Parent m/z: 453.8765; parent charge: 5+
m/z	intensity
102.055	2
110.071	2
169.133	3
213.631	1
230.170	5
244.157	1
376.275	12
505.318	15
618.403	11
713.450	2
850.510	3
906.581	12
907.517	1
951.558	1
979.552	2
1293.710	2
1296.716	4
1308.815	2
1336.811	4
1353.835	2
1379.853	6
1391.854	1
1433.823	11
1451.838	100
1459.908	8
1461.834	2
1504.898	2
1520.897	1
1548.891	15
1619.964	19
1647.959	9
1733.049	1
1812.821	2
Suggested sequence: [TMT6plex]-EVVRHEK[TMT6plex]DPVLEK[TMT6plex]
Confidence: secure
Theoretical neutral mass: 2264.3461 Da | Precursor mass error: +0.0 ppm | Matched intensity: 82% | From protein: Envoplakin (EVPL, Q92817) | Residues: 1316-1328 | Measured neutral mass: 2264.346 Da
Fragment annotation: 1451.838 (b8) | 1619.964 (a10) | 1548.891 (b9) | 505.318 (y2) | 376.275 (y1) | 618.403 (y3) | 1433.823 (b8-18) | 1647.959 (b10) | 230.170 (whole tag) | 1336.811 (b7) | 850.510 (b5) | 110.071 (H immonium) | 1308.815 (a7) | 713.450 (b4) | 102.055 (E immonium) | 979.552 (b6) | 1520.897 (a9) | 951.558 (a6) | 244.157 (y2-18^2)

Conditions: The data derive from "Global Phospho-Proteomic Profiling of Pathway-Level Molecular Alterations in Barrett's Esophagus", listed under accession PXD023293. The sample analysed here came from Homo sapiens. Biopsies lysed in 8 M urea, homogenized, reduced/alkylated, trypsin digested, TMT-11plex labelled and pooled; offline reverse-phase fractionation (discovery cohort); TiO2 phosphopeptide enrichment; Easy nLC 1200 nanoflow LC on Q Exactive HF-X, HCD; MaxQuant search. Sample details: material: esophageal biopsy; multiplexed: Barrett's esophagus, paired adjacent normal and non-Barrett's control biopsies. Digestion was done with trypsin. MS/MS acquired on Q Exactive HF-X. Processing: isotope clusters collapsed and converted to charge 1; other peaks left as measured.